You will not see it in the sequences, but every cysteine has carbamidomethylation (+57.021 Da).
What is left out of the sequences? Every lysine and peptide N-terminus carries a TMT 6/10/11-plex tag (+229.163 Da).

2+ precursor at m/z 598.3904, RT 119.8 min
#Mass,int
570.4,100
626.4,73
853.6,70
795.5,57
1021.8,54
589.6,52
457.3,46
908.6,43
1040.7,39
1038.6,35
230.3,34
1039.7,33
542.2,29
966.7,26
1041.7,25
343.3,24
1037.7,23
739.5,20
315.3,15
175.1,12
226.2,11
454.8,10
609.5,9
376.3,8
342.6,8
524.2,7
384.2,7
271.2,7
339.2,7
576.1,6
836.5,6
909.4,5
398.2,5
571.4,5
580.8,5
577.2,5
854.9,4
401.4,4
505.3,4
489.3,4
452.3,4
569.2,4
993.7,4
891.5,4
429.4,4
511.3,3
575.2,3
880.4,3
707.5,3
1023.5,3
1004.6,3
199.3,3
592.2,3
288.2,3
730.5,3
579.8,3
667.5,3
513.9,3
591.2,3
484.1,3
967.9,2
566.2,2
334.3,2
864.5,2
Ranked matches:
  LNIPQLLR (prob. 99%)
Modified residues: only the fixed ones
Precursor error: +0.9 ppm
Share of listed intensity explained: 56%
Bonds covered: 7 of 7
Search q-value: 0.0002
Peak annotations: y1 +R 175.1 | y2 +L 288.2 | y3 +L 401.4 | y5 +PQ 626.4 | y6 +I 739.5 | y7 +N 853.6 | b1 +L 343.3 | b2 +N 457.3 | b3 +I 570.4 | b4 +P 667.5 | b5 +Q 795.5 | b6 +L 908.6 | y2-17 271.2 | y3-17 384.2 | y4-18 511.3 | y7-17 836.5 | b6-17 891.5 | b7-17 1004.6 | a1 315.3 | a2 429.4 | a7 993.7 | parent-18^2+ 589.6 | b3 isotope 571.4 | b6 isotope 909.4

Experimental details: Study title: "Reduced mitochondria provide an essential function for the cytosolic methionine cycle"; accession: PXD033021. The biological source of the sample is Paratrimastix pyriformis. Recorded for this sample: material: cells; tmt channels: differential centrifugation subcellular fractions (LOPIT). Peptides were generated by digestion with trypsin. Instrument used: Orbitrap Fusion. Fragmentation used: CID. The fragment scans are low resolution (about ±0.5 m/z).